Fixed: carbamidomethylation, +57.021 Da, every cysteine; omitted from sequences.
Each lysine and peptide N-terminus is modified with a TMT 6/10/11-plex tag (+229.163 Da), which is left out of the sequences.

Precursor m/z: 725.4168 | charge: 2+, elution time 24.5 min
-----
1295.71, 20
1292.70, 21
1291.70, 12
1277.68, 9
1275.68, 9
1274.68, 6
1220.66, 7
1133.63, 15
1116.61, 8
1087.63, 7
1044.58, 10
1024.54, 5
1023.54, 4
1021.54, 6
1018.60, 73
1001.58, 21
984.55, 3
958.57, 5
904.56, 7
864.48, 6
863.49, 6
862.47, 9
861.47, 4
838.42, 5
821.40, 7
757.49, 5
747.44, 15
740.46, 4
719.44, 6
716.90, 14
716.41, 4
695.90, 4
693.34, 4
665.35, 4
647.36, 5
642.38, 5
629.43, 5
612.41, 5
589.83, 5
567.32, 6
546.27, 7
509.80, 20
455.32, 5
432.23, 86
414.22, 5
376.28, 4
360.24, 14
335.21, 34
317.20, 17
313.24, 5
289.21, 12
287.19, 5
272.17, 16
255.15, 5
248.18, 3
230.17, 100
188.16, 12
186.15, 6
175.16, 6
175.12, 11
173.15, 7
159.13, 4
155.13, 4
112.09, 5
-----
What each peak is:
y1 +R: 175.12
y2 +P: 272.17
y3 +K: 629.43
y4 +Q: 757.49
y5 +F: 904.56
y6 +N: 1018.60
y6^2+: 509.80
y7 +N(deam): 1133.63
y7^2+: 567.32
b1 +S: 317.20
b2 +N(deam): 432.23
b3 +N: 546.27
b4 +F: 693.34
b5 +Q: 821.40
b6^2+ +K: 589.83
y2-NH3: 255.15
y3-NH3: 612.41
y4-NH3: 740.46
y6-NH3: 1001.58
y7-NH3: 1116.61
b2-H2O: 414.22
a1: 289.21
a4: 665.35
p-H2O^2+: 716.41
p-NH3^2+: 716.90
int KP: 455.32
int NFQK: 747.44
R-NH3 immonium: 112.09
cleaved tag: 230.17
Leading candidate: SN(deam)NFQKPR
Estimated probability: 0.99
Alternative assignments: none close
Mods: deamidation on N2
Chemical formula: C58[13C]8H106N16[15N]2O18
Explained intensity: 64%
Cleavages seen: 7 of 7

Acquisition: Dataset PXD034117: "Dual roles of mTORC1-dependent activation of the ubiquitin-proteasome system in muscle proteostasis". Source species: Mus musculus. Conditions of this sample: material: skeletal muscle. Protease for the digest: trypsin. Analysis was carried out on Q Exactive HF.